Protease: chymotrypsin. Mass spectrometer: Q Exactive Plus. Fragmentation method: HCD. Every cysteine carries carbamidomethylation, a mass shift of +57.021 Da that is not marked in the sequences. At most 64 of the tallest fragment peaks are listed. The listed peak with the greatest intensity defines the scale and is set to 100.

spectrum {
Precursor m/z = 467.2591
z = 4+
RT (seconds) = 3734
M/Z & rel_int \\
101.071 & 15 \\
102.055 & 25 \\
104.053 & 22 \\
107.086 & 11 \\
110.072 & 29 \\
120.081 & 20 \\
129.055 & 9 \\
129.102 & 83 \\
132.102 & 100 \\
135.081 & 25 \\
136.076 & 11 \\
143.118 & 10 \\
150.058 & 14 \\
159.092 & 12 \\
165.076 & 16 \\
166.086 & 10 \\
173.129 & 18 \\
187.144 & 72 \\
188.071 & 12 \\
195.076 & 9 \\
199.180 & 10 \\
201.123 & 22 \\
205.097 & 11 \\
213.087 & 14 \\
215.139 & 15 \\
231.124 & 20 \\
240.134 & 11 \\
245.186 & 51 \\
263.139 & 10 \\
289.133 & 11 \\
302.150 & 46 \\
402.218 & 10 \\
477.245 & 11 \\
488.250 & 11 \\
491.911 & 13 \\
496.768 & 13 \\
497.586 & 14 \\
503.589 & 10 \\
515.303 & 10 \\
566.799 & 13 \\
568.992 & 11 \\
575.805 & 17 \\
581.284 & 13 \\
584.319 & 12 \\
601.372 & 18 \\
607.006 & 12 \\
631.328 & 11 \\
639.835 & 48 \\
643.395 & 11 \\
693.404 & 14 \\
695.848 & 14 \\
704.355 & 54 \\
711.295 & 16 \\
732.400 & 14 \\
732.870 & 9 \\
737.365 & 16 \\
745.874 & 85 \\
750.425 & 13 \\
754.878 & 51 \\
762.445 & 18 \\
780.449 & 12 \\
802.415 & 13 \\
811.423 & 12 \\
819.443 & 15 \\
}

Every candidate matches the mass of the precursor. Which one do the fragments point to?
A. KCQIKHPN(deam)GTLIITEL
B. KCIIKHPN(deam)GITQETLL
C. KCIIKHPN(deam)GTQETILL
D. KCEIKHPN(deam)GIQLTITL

Select C (KCIIKHPN(deam)GTQETILL). For the b and y ions, the match counts are 3 for A, 10 for B, 15 for C and 2 for D.

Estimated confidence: 0.95
Matched peaks:
132.102	y1
245.186	y2
289.133	b2
402.218	b3
515.303	b4
643.395	b5
215.139	b5+++
780.449	b6
496.768	b8++
575.805	b10++
639.835	b11++
704.355	b12++
754.878	b13++
503.589	b13+++
811.423	b14++
762.445	b6-H2O
566.799	b10-H2O++
631.328	b11-NH3++
695.848	b12-NH3++
745.874	b13-H2O++
802.415	b14-H2O++
213.087	internal-PN(deam)
101.071	immonium Q
102.055	immonium E
110.072	immonium H